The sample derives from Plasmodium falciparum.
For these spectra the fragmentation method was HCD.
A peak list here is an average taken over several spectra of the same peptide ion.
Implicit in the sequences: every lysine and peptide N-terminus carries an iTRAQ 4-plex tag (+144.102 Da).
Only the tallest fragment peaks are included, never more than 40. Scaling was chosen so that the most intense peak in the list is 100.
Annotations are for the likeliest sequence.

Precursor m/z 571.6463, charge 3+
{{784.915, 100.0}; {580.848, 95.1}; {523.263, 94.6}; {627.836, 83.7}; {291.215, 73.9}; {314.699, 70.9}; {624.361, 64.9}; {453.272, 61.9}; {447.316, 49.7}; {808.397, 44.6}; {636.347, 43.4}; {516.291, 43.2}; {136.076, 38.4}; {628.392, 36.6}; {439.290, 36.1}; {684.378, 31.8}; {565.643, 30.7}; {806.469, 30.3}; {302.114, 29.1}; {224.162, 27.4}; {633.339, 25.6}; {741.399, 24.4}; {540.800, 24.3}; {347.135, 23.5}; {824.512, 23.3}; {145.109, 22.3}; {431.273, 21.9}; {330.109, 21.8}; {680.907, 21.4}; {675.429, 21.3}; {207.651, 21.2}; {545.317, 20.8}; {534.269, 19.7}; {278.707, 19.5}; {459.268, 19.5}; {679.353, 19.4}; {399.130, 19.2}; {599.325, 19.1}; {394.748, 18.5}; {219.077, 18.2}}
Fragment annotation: 136.08 [immonium Y], 145.11 [whole tag], 224.16 [y2²⁺], 291.22 [y1], 431.27 [a3], 447.32 [y2], 453.27 [y6²⁺], 459.27 [b3], 516.29 [b4], 545.32 [y3-NH3], 565.64 [p-H2O³⁺], 599.33 [y8²⁺], 627.84 [y9²⁺], 675.43 [y4], 679.35 [b5], 684.38 [y10²⁺], 741.40 [y11²⁺], 806.47 [y5], 808.40 [b6]
Sequence: SNLGYEVMLDRK, confident
Modified residues: only the fixed ones | Molecular formula: C69[13C]6H125N19[15N]2O22S | Calculated monoisotopic mass: 1711.9171 Da | Explained intensity: 45% | From protein: Inositol-3-phosphate synthase 1 (INO1, Q8I3Y8) | Protein positions: 23-34 | Species: Plasmodium falciparum | Order not fixed by the main ion series: L9-D10